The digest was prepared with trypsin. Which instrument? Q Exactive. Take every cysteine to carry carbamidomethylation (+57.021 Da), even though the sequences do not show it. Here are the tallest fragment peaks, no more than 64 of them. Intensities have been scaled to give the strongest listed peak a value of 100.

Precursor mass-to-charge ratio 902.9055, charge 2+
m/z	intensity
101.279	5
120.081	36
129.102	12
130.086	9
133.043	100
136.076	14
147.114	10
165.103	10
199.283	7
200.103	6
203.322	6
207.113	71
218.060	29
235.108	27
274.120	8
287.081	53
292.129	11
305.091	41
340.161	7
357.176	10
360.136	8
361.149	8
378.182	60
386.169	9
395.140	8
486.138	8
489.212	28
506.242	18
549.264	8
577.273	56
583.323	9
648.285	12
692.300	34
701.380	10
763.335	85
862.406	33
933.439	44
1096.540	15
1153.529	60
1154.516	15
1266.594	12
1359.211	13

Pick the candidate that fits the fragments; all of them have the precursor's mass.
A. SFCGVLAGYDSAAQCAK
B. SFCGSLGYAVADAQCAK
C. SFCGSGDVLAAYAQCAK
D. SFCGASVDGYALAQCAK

B fits best.

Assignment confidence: 0.99
Ions assigned:
120.081  immonium F
129.102  y1-18
130.086  y1-17
133.043  immonium C(cam)
136.076  immonium Y
147.114  y1
200.103  int(AQ)
207.113  a2
218.060  int(CG)
235.108  b2
287.081  int(CGS-18)
292.129  int(GYA)
305.091  int(CGS)
357.176  int(AVAD)
360.136  int(AQC)
361.149  y3-17
378.182  y3
386.169  int(ADAQ)
395.140  b3
489.212  y4-17
506.242  y4
577.273  y5
692.300  y6
763.335  y7
862.406  y8
933.439  y9
1153.529  y11
1266.594  y12